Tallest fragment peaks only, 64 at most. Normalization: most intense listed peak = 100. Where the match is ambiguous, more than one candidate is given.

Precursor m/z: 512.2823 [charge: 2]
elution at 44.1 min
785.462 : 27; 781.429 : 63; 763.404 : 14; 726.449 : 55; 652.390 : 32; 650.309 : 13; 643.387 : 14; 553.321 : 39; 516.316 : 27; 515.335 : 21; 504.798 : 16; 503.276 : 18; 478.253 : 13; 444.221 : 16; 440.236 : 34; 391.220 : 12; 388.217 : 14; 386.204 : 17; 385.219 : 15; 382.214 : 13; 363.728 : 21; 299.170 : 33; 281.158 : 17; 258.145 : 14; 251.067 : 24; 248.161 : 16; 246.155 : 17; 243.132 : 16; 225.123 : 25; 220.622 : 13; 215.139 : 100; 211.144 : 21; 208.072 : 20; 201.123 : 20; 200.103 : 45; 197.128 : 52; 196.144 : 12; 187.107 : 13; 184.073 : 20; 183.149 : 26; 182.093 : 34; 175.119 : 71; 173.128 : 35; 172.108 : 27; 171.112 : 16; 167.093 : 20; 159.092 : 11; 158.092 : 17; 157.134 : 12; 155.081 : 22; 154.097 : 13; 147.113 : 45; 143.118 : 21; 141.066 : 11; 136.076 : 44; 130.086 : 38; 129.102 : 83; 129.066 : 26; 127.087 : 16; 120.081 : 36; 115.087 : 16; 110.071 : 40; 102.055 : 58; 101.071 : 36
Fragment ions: 175.119 = y1 +R; 246.155 = y2 +A; 440.236 = y3 +H[Carbamidomethyl]; 553.321 = y4 +I; 652.390 = y5 +V; 781.429 = y6 +E; 391.220 = y6^2; 243.132 = b2 +EI; 158.092 = y1-NH3; 382.214 = y6-H2O^2; 225.123 = b2-H2O; 102.055 = a1; 215.139 = a2; 503.276 = p-H2O^2; 110.071 = imm. H
Ranking:
#1 EIEVIH[Carbamidomethyl]AR (confidence 0.45)
#2 ELEVIH[Carbamidomethyl]AR (confidence 0.45)
These differ only by I and L, which have the same mass.
Precursor neutral mass: 1022.550 Da

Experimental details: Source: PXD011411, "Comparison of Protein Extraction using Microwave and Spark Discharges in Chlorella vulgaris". The sample material stems from Chlorella vulgaris. Proteins were cut into peptides with trypsin. Instrument: Q Exactive, HCD.